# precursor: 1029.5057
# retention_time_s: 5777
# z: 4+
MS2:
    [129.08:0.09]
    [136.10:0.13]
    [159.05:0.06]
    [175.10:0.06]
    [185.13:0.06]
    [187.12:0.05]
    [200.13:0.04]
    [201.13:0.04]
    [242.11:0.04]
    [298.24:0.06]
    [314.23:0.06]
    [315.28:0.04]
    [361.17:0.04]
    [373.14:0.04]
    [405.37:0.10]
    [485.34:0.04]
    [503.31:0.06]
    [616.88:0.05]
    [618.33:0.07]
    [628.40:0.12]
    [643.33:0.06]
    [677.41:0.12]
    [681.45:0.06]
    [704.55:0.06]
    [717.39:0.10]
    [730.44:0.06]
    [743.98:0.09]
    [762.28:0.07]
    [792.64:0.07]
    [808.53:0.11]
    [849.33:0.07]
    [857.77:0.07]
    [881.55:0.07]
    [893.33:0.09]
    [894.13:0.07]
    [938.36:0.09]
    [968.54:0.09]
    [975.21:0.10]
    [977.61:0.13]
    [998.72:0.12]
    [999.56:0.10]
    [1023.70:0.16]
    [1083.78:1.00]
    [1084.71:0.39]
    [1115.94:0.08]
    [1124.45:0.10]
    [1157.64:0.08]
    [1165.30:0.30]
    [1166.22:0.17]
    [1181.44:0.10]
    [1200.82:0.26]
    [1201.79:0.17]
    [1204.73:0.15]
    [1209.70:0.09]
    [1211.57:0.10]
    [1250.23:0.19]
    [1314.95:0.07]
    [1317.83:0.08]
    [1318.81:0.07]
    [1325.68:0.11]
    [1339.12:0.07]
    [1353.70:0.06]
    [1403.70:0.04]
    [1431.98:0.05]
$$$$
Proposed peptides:
  KLYPSESYLQNYEVAYPDCSPVHLISEASLVDLNTR selected as M+1 - 55%
  KLYPSESYLQN(+0.98)YEVAYPDCSPVHLISEASLVDLNTR - 15%
  other - 30%
The 1 Da shift has two readings: isotope or deamidation.
What each peak is (best match):
136.10	Y immonium
175.10	y1
242.11	b2
405.37	b3
503.31	y4
618.33	y5
717.39	y6
743.98	b12++
808.53	b13++
893.33	b15++
968.54	b8
975.21	b16++
977.61	y18++
1023.70	b17++
1083.78	y20++
1165.30	y21++
1200.82	y22++
1204.73	y11
1209.70	b10
1250.23	y23++
1314.95	y24++
1317.83	y12
1318.81	y12 isotope

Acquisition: Organism of origin: Mus musculus. Sample conditions: strain: TX1072 female embryonic stem cell line or derived clone; material: embryonic stem cell nuclear extract; extract: anti-FLAG immunoprecipitation, on-bead digest. Proteins were subjected to digestion with trypsin. Instrument = Orbitrap Fusion; fragmentation = HCD. MS2 resolution: low (0.5 m/z tolerance).